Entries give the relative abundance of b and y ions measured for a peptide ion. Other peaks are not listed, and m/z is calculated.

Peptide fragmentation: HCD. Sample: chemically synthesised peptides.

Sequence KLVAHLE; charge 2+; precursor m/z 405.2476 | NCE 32
148.0604   30% (y1)
242.1863   8% (b2)
261.1445   48% (y2)
275.1790   41% (b5 2+)
331.7210   5% (b6 2+)
341.2547   3% (b3)
398.2034   100% (y3)
412.2918   23% (b4)
469.2405   61% (y4)
549.3508   98% (b5)
568.3090   82% (y5)
662.4348   3% (b6)
681.3930   80% (y6)

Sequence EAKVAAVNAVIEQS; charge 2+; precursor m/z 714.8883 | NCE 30
106.0499   8% (y1)
201.0870   3% (b2)
234.1084   88% (y2)
329.1819   8% (b3)
363.1510   30% (y3)
392.2216   38% (b8 2+)
427.7402   100% (b9 2+)
428.2504   43% (b4)
476.2351   19% (y4)
477.2744   38% (b10 2+)
499.2875   29% (b5)
533.8164   8% (b11 2+)
570.3246   23% (b6)
575.3035   3% (y5)
598.3377   5% (b12 2+)
646.3406   1% (y6)
669.3930   35% (b7)
760.3835   3% (y7)
783.4359   19% (b8)
854.4730   64% (b9)
953.5414   70% (b10)
1066.6255   25% (b11)
1195.6681   18% (b12)

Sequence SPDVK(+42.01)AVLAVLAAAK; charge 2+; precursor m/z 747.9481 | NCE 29
147.1128   56% (y1)
185.0921   11% (b2)
289.1870   13% (y3)
300.1190   86% (b3)
360.2242   10% (y4)
399.1874   55% (b4)
473.3082   12% (y5)
511.7977   24% (b10 2+)
569.2930   40% (b5)
640.3301   21% (b6)
643.4138   32% (y7)
704.4321   23% (y14 2+)
756.4978   39% (y8)
852.4825   33% (b8)
855.5662   49% (y9)
926.6033   85% (y10)
1022.5881   40% (b10)
1096.7089   100% (y11)
1135.6721   28% (b11)
1195.7772   12% (y12)